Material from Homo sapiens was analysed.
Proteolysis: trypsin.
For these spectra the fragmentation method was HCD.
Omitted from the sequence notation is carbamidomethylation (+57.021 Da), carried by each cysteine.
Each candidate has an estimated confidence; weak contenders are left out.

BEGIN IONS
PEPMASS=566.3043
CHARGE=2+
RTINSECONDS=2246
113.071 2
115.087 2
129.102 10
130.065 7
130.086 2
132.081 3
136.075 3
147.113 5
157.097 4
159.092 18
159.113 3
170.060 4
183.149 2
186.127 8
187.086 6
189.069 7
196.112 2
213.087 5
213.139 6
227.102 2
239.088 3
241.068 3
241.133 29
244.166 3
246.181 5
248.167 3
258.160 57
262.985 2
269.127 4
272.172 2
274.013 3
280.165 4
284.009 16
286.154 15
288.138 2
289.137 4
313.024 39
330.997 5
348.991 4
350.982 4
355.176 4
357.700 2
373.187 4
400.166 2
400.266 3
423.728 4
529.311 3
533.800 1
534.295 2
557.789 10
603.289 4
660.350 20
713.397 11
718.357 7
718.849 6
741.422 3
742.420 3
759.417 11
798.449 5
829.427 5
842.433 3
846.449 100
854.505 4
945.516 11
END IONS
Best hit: WVSVMERPK [secure, 99%]
Formula: C51H82N14O13S; Calculated monoisotopic mass: 1130.5906 Da; Mass error: +3.0 ppm; Intensity explained: 54%; Organism: Homo sapiens; Precursor neutral mass: 1130.594 Da
Ions assigned: [(147.113, "y1"), (244.166, "y2"), (400.266, "y3"), (529.311, "y4"), (660.350, "y5"), (759.417, "y6"), (846.449, "y7"), (423.728, "y7 2+"), (945.516, "y8"), (286.154, "b2"), (373.187, "b3"), (603.289, "b5"), (129.102, "y1-H2O"), (130.086, "y1-NH3"), (829.427, "y7-NH3"), (355.176, "b3-H2O"), (258.160, "a2"), (557.789, "precursor-NH3 2+"), (159.092, "imm. W")]